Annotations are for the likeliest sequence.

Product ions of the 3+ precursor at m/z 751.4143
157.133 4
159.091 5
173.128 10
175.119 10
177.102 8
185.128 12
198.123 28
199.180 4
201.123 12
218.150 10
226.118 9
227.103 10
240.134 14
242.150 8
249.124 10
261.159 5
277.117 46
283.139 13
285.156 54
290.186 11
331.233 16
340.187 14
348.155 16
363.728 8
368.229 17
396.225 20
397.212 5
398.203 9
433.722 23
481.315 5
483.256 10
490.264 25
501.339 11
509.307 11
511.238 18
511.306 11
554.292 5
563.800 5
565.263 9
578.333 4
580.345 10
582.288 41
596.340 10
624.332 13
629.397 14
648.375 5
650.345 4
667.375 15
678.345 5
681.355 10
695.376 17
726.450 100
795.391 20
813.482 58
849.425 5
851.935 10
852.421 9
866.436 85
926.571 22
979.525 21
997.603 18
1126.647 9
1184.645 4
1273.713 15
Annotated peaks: 157.133 internal AI-CO | 185.128 internal AI | 201.123 y2-NH3+ | 218.150 y2+ | 226.118 internal PGA | 227.103 internal PE | 242.150 internal AGI | 249.124 internal FE-CO | 261.159 internal IF | 277.117 internal FE | 283.139 internal PGAG | 285.156 b2+ | 331.233 y3+ | 340.187 internal PEL | 348.155 internal FEA | 363.728 y8++ | 396.225 internal PGAGI | 501.339 y5+ | 509.307 internal PGAGIL | 582.288 internal PELGNA | 596.340 a5+ | 624.332 b5+ | 629.397 y7+ | 681.355 b6+ | 726.450 y8+ | 795.391 b7+ | 813.482 y9+ | 866.436 b8+ | 926.571 y10+ | 979.525 b9+ | 997.603 y11+ | 1126.647 y12+ | 1273.713 y13+
Candidate: [Carbamidomethyl]-INPELGNAIFEALSPGAGILAK
Assignment confidence: 65%
Other candidates: none found

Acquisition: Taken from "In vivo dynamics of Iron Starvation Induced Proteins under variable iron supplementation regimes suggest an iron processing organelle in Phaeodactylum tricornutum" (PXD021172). Sample: Phaeodactylum tricornutum. Cells grown in Mf medium, then 3 days iron-deficient ± 1 µM Ga(III)-DFCH; sonication with digitonin, acetone precipitation, trypsin digestion, ZipTip desalting; nanoLC C18 50 cm, 2 h gradient, Q Exactive Plus, HCD Top20 DDA. Sample conditions: material: cells. Cleaved with trypsin. Which instrument? Q Exactive Plus.